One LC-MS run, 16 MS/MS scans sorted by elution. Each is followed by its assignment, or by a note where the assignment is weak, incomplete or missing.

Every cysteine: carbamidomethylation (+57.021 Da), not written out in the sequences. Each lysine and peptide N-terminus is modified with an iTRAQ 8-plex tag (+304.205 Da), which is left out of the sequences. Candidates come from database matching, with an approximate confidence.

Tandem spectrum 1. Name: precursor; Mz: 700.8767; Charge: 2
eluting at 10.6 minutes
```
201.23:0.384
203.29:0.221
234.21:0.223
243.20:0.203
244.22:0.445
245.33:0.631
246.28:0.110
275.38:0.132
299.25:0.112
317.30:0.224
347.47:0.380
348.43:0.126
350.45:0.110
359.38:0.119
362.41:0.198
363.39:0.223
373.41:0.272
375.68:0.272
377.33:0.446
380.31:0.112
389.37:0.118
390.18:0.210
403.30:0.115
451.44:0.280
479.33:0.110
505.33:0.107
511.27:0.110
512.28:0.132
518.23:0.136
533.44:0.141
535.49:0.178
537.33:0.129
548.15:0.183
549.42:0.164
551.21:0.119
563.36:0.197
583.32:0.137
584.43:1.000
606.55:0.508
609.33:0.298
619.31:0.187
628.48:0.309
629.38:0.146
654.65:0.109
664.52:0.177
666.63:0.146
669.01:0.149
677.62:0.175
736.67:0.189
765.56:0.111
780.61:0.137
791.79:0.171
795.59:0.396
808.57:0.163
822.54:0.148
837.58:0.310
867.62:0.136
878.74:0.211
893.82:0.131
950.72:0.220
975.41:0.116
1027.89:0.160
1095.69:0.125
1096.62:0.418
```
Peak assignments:
606.55 b3
795.59 y5
609.33 y3
451.44 y1
950.72 b7
362.41 b1
Suggested sequence: GEDGESAK
Chance of being right: 0.65
Lower-ranked matches: DADTQDK - 0.10
More than one sequence is compatible with the scan.

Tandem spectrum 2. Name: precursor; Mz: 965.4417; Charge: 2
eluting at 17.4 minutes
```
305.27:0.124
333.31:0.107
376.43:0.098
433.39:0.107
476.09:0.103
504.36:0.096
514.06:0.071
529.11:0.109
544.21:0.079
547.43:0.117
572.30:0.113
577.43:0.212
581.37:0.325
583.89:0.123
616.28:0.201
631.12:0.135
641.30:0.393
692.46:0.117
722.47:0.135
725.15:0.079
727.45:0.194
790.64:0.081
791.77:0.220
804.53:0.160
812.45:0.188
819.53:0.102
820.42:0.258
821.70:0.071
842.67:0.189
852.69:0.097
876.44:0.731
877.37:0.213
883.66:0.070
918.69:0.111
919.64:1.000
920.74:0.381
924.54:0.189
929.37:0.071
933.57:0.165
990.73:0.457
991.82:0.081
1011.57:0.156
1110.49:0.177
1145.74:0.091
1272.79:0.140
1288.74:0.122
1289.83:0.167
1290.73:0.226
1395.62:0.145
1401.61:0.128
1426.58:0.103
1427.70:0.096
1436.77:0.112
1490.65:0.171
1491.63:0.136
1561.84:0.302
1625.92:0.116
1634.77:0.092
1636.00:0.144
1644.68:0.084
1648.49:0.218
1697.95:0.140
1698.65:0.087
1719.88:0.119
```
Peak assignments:
919.64 b6
990.73 b7
641.30 y5
920.74 b6 13C
820.42 b5
1110.49 y10
1289.83 b10
1011.57 y9
1272.79 b10-NH3
1436.77 b11
433.39 b2
376.43 b1
991.82 b7 13C
Suggested sequence: AGCQVVAPSDM(+15.99)M(+15.99)DGR
Chance of being right: 0.99

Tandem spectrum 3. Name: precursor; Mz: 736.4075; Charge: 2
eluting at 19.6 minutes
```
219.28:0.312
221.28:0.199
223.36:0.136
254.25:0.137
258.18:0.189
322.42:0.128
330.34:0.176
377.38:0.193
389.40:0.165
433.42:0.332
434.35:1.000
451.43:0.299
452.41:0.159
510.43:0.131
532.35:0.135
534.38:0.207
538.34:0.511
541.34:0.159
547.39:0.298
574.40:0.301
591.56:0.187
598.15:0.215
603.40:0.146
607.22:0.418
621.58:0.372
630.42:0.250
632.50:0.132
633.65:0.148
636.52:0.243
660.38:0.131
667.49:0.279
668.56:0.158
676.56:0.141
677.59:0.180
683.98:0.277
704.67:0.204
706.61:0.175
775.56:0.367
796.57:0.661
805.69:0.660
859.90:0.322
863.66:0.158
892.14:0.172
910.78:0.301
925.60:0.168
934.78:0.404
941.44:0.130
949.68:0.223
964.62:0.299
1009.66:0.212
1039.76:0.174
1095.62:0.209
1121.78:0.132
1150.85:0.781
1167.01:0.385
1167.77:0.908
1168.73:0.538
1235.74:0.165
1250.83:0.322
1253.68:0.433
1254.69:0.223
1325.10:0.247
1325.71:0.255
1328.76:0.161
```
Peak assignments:
434.35 b1
796.57 y4
538.34 y2
433.42 y1-H2O
451.43 y1
547.39 b2
667.49 y3
925.60 y5
668.56 y3 13C
676.56 b3
Suggested sequence: ELEEESK
Chance of being right: 0.99

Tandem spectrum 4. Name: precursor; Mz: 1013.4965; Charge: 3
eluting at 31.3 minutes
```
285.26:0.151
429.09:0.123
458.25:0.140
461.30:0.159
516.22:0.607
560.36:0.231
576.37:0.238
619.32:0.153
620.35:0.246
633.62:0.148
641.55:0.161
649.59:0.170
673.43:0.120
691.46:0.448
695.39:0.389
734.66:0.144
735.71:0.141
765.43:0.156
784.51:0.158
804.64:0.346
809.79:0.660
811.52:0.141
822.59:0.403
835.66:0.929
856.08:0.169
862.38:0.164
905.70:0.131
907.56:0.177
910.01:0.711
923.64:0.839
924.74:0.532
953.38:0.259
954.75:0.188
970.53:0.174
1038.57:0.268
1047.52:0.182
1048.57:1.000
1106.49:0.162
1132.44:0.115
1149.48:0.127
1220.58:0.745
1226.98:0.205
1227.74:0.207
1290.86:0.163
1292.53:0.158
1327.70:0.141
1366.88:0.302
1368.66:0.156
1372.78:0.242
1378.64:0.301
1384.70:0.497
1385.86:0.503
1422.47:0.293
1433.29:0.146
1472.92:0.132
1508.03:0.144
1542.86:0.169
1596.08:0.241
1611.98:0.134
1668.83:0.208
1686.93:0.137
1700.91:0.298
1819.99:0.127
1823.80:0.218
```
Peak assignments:
1048.57 b6
923.64 y6
1220.58 b8
910.01 y15^2
924.74 y6 13C
1385.86 y11 13C
1384.70 y11
691.46 b3
822.59 y5
804.64 b4
1038.57 y7
576.37 b2
649.59 y10^2
862.38 b13-H2O^2
461.30 b1
765.43 y4
673.43 b3-H2O
Suggested sequence: RDDIEDGDSM(+15.99)ISSATSDTGSAKR
Chance of being right: 0.99

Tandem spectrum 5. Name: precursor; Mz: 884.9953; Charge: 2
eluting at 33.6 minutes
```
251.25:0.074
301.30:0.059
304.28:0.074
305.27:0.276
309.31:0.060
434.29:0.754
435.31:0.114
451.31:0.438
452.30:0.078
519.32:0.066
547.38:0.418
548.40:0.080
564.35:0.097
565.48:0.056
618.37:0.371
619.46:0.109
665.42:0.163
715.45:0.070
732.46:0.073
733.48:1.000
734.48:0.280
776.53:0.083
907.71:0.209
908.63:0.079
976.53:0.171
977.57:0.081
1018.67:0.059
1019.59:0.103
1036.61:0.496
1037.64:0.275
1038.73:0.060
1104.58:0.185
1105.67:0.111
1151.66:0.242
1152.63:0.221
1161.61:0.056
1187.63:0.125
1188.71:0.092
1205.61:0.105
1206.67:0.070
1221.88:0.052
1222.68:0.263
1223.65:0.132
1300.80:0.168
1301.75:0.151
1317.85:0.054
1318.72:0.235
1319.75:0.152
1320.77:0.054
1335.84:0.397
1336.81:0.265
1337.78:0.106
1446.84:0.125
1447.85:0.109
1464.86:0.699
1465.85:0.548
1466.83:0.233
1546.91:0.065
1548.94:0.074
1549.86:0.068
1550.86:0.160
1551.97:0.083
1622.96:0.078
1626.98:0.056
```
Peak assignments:
733.48 b4
434.29 b1
1036.61 y6
451.31 y1
547.38 b2
1335.84 y9
618.37 b3
734.48 b4 13C
1037.64 y6 13C
1336.81 y9 13C
1222.68 y8
1151.66 y7
1318.72 b9
1152.63 y7 13C
907.71 y5
1104.58 b7
976.53 b6
1300.80 b9-H2O
665.42 y3
1319.75 b9 13C
1301.75 b9-H2O 13C
1223.65 y8 13C
1187.63 b8-H2O
435.31 b1 13C
1105.67 b7 13C
619.46 b3 13C
1205.61 b8
1019.59 y6-NH3
564.35 y2
1188.71 b8-H2O 13C
776.53 y4-NH3
977.57 b6 13C
548.40 b2 13C
908.63 y5 13C
452.30 y1 13C
715.45 b4-H2O
1206.67 b8 13C
1018.67 y6-H2O
1317.85 y9-H2O
Suggested sequence: ELADENQTLK
Chance of being right: 0.99

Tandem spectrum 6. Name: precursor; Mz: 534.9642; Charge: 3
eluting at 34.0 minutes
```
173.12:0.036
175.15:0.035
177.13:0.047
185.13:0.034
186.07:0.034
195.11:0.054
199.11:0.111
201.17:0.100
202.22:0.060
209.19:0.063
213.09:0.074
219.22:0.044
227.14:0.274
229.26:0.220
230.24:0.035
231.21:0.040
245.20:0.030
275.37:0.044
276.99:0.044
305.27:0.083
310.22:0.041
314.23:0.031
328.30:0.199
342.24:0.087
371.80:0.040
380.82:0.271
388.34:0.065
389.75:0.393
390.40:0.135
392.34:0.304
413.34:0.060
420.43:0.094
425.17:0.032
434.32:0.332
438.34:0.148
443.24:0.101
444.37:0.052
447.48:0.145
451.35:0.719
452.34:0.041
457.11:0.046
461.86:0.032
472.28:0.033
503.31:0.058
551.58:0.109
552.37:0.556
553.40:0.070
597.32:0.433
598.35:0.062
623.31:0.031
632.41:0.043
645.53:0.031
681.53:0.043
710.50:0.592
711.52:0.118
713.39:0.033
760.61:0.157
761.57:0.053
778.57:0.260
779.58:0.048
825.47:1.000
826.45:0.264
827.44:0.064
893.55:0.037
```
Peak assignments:
825.47 b4
451.35 y1
710.50 b3
552.37 y2
597.32 b2
389.75 y4^2
434.32 b1
380.82 y4-H2O^2
826.45 b4 13C
778.57 y4
438.34 y5-H2O^2
447.48 y5^2
711.52 b3 13C
553.40 y2 13C
598.35 b2 13C
413.34 b4^2
779.58 y4 13C
681.53 y3
452.34 y1 13C
893.55 y5
461.86 b5^2
Suggested sequence: EYIDPETK
Chance of being right: 0.99

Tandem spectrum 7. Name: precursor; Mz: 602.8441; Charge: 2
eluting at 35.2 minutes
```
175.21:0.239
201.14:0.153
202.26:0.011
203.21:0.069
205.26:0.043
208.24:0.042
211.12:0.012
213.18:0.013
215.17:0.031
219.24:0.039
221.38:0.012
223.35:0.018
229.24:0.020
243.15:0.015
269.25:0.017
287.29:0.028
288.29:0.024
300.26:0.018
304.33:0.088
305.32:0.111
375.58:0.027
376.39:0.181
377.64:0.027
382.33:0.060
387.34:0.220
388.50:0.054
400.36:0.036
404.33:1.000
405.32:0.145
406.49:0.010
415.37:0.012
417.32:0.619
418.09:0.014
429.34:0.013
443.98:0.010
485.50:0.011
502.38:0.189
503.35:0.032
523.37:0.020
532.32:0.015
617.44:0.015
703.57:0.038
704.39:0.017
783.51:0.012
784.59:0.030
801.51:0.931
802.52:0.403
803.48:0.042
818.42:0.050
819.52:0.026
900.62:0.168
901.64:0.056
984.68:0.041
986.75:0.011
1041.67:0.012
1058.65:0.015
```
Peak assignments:
404.33 b1
801.51 y7
802.52 y7 13C
175.21 y1
387.34 y3
502.38 y4
376.39 a1
405.32 b1 13C
388.50 y3 13C
818.42 b5
703.57 b4
503.35 y4 13C
784.59 y7-NH3
819.52 b5 13C
288.29 y2
Suggested sequence: VPSDDVLR
Chance of being right: 0.99

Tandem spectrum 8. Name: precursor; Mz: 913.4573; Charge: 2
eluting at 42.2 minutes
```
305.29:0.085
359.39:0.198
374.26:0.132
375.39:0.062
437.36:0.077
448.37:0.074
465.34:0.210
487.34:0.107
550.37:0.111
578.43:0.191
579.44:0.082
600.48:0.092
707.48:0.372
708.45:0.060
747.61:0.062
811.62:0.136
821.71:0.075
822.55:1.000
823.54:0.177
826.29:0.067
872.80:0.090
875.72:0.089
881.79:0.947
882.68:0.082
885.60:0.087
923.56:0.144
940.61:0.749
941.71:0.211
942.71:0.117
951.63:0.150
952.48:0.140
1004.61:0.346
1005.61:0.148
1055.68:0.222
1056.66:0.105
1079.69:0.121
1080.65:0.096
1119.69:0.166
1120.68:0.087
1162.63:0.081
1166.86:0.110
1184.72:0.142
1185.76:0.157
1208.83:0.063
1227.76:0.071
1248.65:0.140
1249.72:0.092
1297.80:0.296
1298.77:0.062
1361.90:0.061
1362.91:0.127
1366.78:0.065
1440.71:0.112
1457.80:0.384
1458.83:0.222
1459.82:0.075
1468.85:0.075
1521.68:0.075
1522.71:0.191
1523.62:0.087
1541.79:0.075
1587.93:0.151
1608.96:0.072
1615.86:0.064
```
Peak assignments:
822.55 b4
707.48 b3
1004.61 y8
465.34 b1
359.39 y3
578.43 b2
823.54 b4 13C
1119.69 y9
951.63 b5
1005.61 y8 13C
923.56 a5
1248.65 y10
374.26 y6^2
1079.69 b6
550.37 a2
487.34 y4
1080.65 b6 13C
1249.72 y10 13C
600.48 y5
875.72 y7
1120.68 y9 13C
579.44 b2 13C
437.36 a1
1521.68 b10-NH3
747.61 y6
1361.90 y11
708.45 b3 13C
Suggested sequence: CLEDEQM(+15.99)LQAIR
Chance of being right: 0.99

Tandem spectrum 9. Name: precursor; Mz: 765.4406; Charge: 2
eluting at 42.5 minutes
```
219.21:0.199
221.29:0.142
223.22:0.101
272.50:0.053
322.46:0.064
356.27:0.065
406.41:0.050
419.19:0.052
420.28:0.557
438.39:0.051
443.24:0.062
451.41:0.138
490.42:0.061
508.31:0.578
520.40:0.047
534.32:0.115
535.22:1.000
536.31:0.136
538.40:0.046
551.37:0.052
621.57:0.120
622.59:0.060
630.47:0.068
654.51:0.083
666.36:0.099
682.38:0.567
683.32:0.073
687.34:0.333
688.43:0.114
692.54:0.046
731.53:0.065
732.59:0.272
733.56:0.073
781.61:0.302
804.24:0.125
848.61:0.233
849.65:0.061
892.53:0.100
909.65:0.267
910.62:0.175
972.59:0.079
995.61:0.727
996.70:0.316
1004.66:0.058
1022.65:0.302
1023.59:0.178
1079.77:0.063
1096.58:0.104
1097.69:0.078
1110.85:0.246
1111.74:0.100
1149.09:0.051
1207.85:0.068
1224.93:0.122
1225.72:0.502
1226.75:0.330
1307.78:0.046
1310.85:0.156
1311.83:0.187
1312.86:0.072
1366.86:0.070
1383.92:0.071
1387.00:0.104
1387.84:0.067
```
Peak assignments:
535.22 b2
995.61 y6
508.31 y2
682.38 b3
420.28 b1
996.70 y6 13C
781.61 b4
1022.65 b6
732.59 y4-NH3
909.65 b5
1110.85 y7
848.61 y5
1023.59 b6 13C
910.62 b5 13C
451.41 y1
536.31 b2 13C
621.57 y3
1111.74 y7 13C
892.53 b5-NH3
654.51 a3
733.56 y4-NH3 13C
683.32 b3 13C
731.53 y4-H2O
1079.77 b7
490.42 y2-H2O
849.65 y5 13C
622.59 y3 13C
1004.66 b6-H2O
Suggested sequence: DDFVQIGK
Chance of being right: 0.99

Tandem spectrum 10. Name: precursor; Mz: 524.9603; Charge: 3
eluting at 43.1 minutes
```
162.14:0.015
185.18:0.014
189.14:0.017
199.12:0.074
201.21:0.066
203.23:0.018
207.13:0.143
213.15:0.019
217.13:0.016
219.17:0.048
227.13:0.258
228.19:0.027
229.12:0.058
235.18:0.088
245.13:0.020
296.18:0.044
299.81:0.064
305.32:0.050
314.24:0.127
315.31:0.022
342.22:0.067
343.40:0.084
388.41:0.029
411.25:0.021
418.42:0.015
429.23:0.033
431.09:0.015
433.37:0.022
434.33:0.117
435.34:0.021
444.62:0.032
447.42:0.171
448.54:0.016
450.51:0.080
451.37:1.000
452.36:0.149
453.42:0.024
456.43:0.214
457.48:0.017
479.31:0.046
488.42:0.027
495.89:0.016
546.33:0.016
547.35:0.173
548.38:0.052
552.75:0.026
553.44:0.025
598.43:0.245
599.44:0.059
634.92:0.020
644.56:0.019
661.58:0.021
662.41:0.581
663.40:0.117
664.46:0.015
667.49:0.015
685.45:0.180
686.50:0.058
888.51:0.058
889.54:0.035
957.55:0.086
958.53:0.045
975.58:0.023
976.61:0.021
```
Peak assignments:
451.37 y1
662.41 b3
598.43 y2
456.43 y5^2
685.45 y3
547.35 b2
447.42 y5-H2O^2
452.36 y1 13C
663.40 b3 13C
434.33 b1
957.55 b6-H2O
343.40 y3^2
299.81 y2^2
599.44 y2 13C
888.51 b5
686.50 y3 13C
548.38 b2 13C
479.31 b6-H2O^2
958.53 b6-H2O 13C
889.54 b5 13C
488.42 b6^2
975.58 b6
433.37 y1-H2O
435.34 b1 13C
Suggested sequence: EIDPESFK
Chance of being right: 0.99

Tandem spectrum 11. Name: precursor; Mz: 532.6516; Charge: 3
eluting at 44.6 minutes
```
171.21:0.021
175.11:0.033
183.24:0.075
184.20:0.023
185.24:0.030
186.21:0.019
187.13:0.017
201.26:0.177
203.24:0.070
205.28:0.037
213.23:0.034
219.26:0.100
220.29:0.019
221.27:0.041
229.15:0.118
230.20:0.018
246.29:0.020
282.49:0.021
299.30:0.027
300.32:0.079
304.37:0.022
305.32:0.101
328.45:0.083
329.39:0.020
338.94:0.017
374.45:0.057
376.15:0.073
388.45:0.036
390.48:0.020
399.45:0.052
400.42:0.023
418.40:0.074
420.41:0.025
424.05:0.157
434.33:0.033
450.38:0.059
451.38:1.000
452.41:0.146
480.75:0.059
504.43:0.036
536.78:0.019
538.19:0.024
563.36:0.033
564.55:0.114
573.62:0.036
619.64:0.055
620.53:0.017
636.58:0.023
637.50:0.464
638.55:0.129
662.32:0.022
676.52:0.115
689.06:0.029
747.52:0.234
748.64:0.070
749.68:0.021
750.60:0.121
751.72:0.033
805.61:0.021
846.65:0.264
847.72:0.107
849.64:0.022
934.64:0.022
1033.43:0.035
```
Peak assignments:
451.38 y1
637.50 y3
846.65 b5
747.52 b4
424.05 b5^2
452.41 y1 13C
638.55 y3 13C
750.60 y4
676.52 b3
564.55 b8-H2O^2
847.72 b5 13C
748.64 b4 13C
374.45 b4^2
504.43 y2-H2O
434.33 b1
563.36 b2
751.72 y4 13C
849.64 y5
Suggested sequence: EEIAVLDAK
Chance of being right: 0.99

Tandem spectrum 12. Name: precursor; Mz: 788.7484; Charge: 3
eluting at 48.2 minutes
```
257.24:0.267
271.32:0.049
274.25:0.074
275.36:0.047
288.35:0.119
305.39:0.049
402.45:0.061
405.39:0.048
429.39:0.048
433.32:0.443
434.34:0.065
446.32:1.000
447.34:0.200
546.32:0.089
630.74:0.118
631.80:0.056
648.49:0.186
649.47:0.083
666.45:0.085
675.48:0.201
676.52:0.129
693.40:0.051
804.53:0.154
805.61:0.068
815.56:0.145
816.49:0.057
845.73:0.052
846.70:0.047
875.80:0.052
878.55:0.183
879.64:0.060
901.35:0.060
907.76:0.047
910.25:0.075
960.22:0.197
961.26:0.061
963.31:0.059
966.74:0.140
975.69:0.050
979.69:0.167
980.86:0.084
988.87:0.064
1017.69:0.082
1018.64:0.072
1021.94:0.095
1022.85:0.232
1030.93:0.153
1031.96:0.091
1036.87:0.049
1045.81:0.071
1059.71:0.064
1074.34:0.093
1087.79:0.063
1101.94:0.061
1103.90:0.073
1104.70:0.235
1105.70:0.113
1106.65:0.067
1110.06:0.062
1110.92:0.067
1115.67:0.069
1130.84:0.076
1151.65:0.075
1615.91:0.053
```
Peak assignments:
446.32 y4
433.32 b1
257.24 y2-NH3
1104.70 b7
675.48 b3
447.34 y4 13C
960.22 b14^2
648.49 y6
878.55 y8
804.53 b4
966.74 y17^2
630.74 y11^2
1105.70 b7 13C
546.32 b2
649.47 y6 13C
910.25 y16^2
274.25 y2
805.61 b4 13C
434.34 b1 13C
879.64 y8 13C
845.73 y15^2
429.39 y4-NH3
405.39 a1
Suggested sequence: QLEEANDLLRTESDTAVR
Chance of being right: 0.99

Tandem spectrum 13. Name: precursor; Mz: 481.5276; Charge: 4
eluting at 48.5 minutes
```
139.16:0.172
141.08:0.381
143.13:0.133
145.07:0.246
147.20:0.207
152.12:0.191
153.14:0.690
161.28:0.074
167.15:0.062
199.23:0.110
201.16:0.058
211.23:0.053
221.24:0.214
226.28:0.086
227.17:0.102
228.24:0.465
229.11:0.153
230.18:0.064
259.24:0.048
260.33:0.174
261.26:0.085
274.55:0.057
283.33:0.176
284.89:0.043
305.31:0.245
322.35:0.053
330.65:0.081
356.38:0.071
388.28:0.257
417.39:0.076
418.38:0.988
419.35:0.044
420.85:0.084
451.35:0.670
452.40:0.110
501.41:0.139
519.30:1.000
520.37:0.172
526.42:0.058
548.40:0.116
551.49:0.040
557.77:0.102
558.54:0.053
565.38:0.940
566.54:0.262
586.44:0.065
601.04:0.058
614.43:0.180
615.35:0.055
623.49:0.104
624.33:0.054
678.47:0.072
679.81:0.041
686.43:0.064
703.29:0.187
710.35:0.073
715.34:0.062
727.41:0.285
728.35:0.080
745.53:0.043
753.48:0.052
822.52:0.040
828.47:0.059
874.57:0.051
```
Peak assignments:
519.30 b2
418.38 b1
565.38 y2
451.35 y1
727.41 b4-H2O
566.54 y2 13C
703.29 y9^2
614.43 b8-H2O^2
283.33 y2^2
520.37 b2 13C
501.41 b2-H2O
548.40 y2-NH3
452.40 y1 13C
623.49 b8^2
557.77 b7-H2O^2
226.28 y1^2
728.35 b4-H2O 13C
678.47 y3
753.48 y10^2
874.57 b5
419.35 b1 13C
745.53 b4
Suggested sequence: LTPEEEEILNK
Chance of being right: 0.99

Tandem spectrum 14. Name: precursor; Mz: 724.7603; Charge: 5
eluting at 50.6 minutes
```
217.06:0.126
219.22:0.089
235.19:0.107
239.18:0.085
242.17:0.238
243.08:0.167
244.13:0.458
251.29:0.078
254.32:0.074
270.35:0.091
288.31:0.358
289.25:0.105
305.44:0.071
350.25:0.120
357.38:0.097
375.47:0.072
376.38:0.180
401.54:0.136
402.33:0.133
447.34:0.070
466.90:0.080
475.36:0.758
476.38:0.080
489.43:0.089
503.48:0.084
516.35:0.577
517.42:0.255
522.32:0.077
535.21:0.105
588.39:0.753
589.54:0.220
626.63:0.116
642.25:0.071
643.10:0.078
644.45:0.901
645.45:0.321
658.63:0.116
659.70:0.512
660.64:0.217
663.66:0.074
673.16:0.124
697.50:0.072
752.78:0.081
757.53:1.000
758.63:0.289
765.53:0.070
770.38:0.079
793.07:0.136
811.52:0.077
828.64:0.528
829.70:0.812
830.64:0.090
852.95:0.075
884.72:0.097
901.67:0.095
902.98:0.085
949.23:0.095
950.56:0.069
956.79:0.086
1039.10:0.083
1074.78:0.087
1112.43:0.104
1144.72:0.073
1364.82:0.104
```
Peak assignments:
757.53 y6
644.45 y5
829.70 y16^2
475.36 b2
588.39 b3
516.35 y4
828.64 y7
659.70 b4
288.31 y2
645.45 y5 13C
758.63 y6 13C
517.42 y4 13C
589.54 b3 13C
660.64 b4 13C
376.38 b1
401.54 y3
626.63 b9^2 or y5-H2O
270.35 y2-H2O
956.79 y8
752.78 y21^3
476.38 b2 13C
811.52 y7-NH3
522.32 y9^2
1144.72 y10
Suggested sequence: AVLASM(+15.99)DNENM(+15.99)HTPDIGGQGTTSQAIQDIIR
Chance of being right: 0.98

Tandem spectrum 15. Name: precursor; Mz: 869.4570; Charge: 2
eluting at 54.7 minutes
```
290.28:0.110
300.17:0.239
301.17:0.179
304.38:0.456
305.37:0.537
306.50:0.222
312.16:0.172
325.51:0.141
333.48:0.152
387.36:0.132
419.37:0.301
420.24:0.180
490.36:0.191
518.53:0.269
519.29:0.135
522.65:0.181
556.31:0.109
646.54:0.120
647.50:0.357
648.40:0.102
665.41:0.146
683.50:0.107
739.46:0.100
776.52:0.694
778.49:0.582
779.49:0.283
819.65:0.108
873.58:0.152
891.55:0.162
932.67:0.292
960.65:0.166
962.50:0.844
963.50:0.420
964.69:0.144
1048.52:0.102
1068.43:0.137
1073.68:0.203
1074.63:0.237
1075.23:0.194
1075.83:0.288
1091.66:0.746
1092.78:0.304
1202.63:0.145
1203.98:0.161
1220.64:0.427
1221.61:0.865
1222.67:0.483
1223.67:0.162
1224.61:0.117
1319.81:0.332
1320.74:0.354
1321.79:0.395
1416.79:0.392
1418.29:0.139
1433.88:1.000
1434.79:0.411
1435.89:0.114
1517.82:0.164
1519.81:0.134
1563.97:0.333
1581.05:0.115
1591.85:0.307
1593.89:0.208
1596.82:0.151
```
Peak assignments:
1221.61 b8
962.50 y8
1091.66 y9
776.52 b4
778.49 y6
1222.67 b8 13C
1220.64 y10
963.50 y8 13C
647.50 b3
1563.97 b11
1319.81 y11
1092.78 y9 13C
419.37 b1
932.67 a6
779.49 y6 13C
518.53 b2
1074.63 b7
1073.68 y9-H2O
490.36 a2
960.65 b6
891.55 y7
873.58 y7-H2O
1202.63 y10-H2O
387.36 y3-NH3
290.28 y2
819.65 a5
648.40 b3 13C
Suggested sequence: NVEEAINFINDR
Chance of being right: 0.99

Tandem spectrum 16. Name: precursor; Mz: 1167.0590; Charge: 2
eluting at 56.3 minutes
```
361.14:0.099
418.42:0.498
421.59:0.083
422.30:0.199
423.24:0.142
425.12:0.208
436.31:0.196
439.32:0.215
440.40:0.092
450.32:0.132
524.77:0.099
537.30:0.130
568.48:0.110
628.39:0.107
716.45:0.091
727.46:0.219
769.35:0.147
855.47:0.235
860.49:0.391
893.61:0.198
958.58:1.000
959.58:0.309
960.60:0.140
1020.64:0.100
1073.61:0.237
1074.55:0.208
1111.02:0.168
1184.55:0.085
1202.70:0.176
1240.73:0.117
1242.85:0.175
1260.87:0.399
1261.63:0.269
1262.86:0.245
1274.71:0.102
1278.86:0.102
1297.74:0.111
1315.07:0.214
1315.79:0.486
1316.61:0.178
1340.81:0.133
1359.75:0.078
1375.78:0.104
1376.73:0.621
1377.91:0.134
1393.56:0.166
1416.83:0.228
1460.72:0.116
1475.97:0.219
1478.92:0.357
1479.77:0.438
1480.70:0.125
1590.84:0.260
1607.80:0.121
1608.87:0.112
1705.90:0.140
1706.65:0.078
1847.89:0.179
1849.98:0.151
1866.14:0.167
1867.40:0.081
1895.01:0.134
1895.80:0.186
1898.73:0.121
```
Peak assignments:
958.58 y8
1315.79 y11
1260.87 b7
1478.92 y12
959.58 y8 13C
1590.84 a11
1073.61 y9
855.47 b4
727.46 b3
439.32 y3
422.30 y3-NH3
1847.89 y15-H2O
1316.61 y11 13C
1202.70 y10
1242.85 b7-H2O
1705.90 y14
1895.01 b13
537.30 y9^2
1297.74 y11-H2O
568.48 y4
628.39 b2
1375.78 b8
Suggested sequence: YCVQYLEDVGSFEYTR
Chance of being right: 0.99

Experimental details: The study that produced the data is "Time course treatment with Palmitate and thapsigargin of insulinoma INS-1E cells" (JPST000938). The biological material was derived from Rattus rattus. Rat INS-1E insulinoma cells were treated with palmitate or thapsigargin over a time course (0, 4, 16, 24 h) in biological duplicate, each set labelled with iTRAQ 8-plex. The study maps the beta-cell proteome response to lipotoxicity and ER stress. The digestion used trypsin. Tandem mass spectra were obtained on LTQ Orbitrap Velos by means of CID fragmentation. Fragment m/z values are accurate only to about 0.5.